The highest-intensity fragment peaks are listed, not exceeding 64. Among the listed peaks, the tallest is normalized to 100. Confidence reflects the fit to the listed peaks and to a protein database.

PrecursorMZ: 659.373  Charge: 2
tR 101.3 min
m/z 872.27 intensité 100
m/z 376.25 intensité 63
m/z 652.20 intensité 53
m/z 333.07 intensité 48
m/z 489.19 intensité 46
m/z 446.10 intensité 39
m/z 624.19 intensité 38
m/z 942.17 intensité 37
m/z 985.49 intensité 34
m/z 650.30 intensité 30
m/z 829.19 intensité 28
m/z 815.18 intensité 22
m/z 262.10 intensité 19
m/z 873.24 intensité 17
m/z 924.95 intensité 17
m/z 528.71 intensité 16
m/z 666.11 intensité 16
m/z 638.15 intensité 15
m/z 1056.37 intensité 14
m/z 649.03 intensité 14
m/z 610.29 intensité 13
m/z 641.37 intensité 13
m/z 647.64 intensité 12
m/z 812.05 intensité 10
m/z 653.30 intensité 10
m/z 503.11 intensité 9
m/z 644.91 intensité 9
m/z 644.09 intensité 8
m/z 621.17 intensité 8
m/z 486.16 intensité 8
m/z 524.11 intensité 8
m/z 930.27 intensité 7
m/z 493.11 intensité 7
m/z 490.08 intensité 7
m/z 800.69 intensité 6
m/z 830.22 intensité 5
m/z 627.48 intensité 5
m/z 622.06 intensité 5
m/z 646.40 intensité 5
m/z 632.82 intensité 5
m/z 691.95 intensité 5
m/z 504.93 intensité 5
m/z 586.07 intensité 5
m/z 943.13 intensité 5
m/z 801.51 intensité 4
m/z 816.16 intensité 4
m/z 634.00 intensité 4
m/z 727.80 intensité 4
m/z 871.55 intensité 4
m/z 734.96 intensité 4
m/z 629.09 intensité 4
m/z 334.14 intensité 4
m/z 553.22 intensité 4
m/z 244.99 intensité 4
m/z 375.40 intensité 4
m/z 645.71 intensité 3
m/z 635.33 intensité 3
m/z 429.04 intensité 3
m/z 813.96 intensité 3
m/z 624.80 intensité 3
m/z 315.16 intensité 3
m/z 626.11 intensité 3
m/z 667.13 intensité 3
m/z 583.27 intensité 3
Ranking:
1. NFAIGYYLK[TMT6plex] | 99%
Calculated monoisotopic mass: 1316.7332 Da
Matched intensity: 75%
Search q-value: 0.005
Source protein: Glutaminase kidney isoform, mitochondrial (Gls, D3Z7P3)
Location: 393-401
Order taken from the database: N1-F2
Assigned peaks: [(244.99, "b2-NH3"), (262.10, "b2"), (333.07, "b3"), (376.25, "y1"), (429.04, "b4-NH3"), (446.10, "b4"), (486.16, "b5-NH3"), (489.19, "y2"), (490.08, "y2 13C"), (493.11, "y6++"), (503.11, "b5"), (528.71, "y7++"), (635.33, "y3-NH3"), (638.15, "a6"), (649.03, "b6-NH3"), (650.30, "parent-H2O++"), (652.20, "y3"), (653.30, "y3 13C"), (666.11, "b6"), (667.13, "b6 13C"), (812.05, "b7-NH3"), (815.18, "y4"), (816.16, "y4 13C"), (829.19, "b7"), (830.22, "b7 13C"), (872.27, "y5"), (873.24, "y5 13C"), (942.17, "b8"), (943.13, "b8 13C"), (985.49, "y6"), (1056.37, "y7")]

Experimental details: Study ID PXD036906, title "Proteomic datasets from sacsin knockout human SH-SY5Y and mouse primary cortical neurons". Sample: Mus musculus. Digest: trypsin. Fragmentation mode: CID. Fragment masses are of low resolution, good to about 0.5 m/z.